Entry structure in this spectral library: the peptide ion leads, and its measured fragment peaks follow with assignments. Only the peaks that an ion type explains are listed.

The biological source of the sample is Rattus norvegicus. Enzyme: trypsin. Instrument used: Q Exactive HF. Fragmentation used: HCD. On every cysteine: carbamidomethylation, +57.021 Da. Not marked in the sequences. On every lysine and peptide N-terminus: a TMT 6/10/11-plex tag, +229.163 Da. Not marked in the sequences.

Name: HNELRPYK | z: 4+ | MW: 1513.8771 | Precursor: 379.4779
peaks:
102.06; 18.2 (E immonium)
110.07; 38.3 (H immonium)
112.09; 7.2 (R-NH3 immonium)
136.08; 12.3 (Y immonium)
184.12; 11.2 (b1 2+)
230.17; 83.1 (whole tag)
241.14; 6.3 (b2 2+)
305.66; 3.7 (b3 2+)
318.70; 4.3 (y3 2+)
339.24; 5.1 (a1)
367.23; 24.6 (b1)
375.22; 11.1 (parent-NH3 4+)
375.47; 4.7 (parent-NH3 4+ 13C)
376.28; 100.0 (y1)
396.75; 9.1 (y4 2+)
431.74; 6.2 (b5-NH3 2+)
453.29; 16.4 (y5 2+)
481.28; 4.0 (b2)
508.81; 5.1 (y6-H2O 2+)
517.82; 8.1 (y6 2+)
539.34; 8.8 (y2)
566.32; 4.4 (y7-NH3 2+)
574.83; 7.6 (y7 2+)
636.40; 9.8 (y3)
Confidence: 99%

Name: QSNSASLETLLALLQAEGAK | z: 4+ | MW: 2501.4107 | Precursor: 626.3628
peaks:
102.06; 11.2 (E immonium)
230.17; 28.4 (whole tag)
298.21; 10.1 (LLA internal)
376.28; 100.0 (y1)
447.31; 20.5 (y2)
504.34; 54.1 (y3)
628.32; 11.7 (b4-H2O)
633.38; 17.9 (y4)
646.33; 13.6 (b4)
704.41; 29.0 (y5)
786.40; 19.4 (b6-H2O)
804.40; 22.7 (b6)
832.48; 16.9 (y6)
945.56; 12.8 (y7)
1046.54; 11.2 (b8)
1129.59; 10.7 (b9-H2O)
Confidence: 99%

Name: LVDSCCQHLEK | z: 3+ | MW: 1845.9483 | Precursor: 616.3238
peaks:
101.07; 16.5 (Q immonium)
102.06; 7.3 (E immonium)
110.07; 100.0 (H immonium)
133.04; 24.3 (C(cam) immonium)
230.17; 87.7 (whole tag)
343.26; 9.0 (b1)
376.28; 63.0 (y1)
378.24; 24.5 (y4 2+)
442.33; 6.7 (b2)
487.31; 7.4 (y2-H2O)
505.32; 74.3 (y2)
557.35; 26.1 (b3)
610.65; 22.0 (parent-NH3 3+)
618.40; 63.7 (y3)
644.39; 11.5 (b4)
645.82; 11.8 (y8 2+)
736.36; 6.4 (b10 2+)
752.87; 7.7 (y10 2+)
755.46; 27.1 (y4)
776.43; 12.7 (a5)
804.42; 15.8 (b5)
964.45; 12.0 (b6)
1064.52; 7.6 (a7)
1092.49; 31.5 (b7)
Confidence: 99%

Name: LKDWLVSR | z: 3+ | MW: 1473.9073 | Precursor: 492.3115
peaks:
112.09; 26.5 (R-NH3 immonium)
158.09; 24.6 (y1-NH3)
175.12; 92.3 (y1)
230.17; 48.0 (whole tag)
245.12; 7.3 (y2-NH3)
343.25; 11.0 (b1)
361.21; 9.3 (y3)
408.27; 61.3 (b3 2+)
486.31; 8.4 (parent-H2O 3+)
501.32; 22.1 (b4 2+)
557.85; 29.1 (b5 2+)
607.38; 14.7 (b6 2+)
650.89; 12.7 (b7 2+)
660.38; 100.0 (y5)
Confidence: 95%

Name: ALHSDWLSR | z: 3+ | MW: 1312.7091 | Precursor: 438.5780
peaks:
110.07; 100.0 (H immonium)
112.09; 2.7 (R-NH3 immonium)
158.09; 4.0 (y1-NH3)
159.09; 12.6 (W immonium)
175.07; 1.5 (SD-CO internal)
175.12; 16.2 (y1)
203.07; 1.0 (SD internal)
230.17; 6.8 (whole tag)
245.12; 3.8 (y2-NH3)
262.15; 8.2 (y2)
272.17; 1.3 (WL-CO internal)
272.65; 1.8 (y4-NH3 2+)
273.21; 3.1 (a1)
274.12; 1.4 (DW-CO internal)
276.18; 14.7 (b3 2+)
300.17; 1.2 (WL internal)
301.21; 21.4 (b1)
302.11; 2.6 (DW internal)
310.69; 1.6 (b4-H2O 2+)
319.70; 4.1 (b4 2+)
340.12; 1.0 (HSD internal)
357.23; 1.2 (y3-H2O)
358.21; 2.5 (y3-NH3)
368.20; 7.7 (b5-H2O 2+)
375.23; 13.6 (y3)
377.21; 14.2 (b5 2+)
386.30; 8.9 (a2)
389.15; 3.0 (SDW internal)
414.29; 60.7 (b2)
432.58; 10.2 (parent-H2O 3+)
441.72; 2.1 (y7-H2O 2+)
461.24; 1.2 (b6-H2O 2+)
470.25; 1.6 (b6 2+)
523.36; 2.3 (a3)
551.36; 4.0 (b3)
561.32; 29.5 (y4)
658.33; 1.4 (y5-H2O)
659.32; 1.1 (y5-NH3)
676.34; 11.4 (y5)
745.37; 2.9 (y6-H2O)
753.41; 2.6 (b5)
763.38; 20.2 (y6)
Confidence: 99%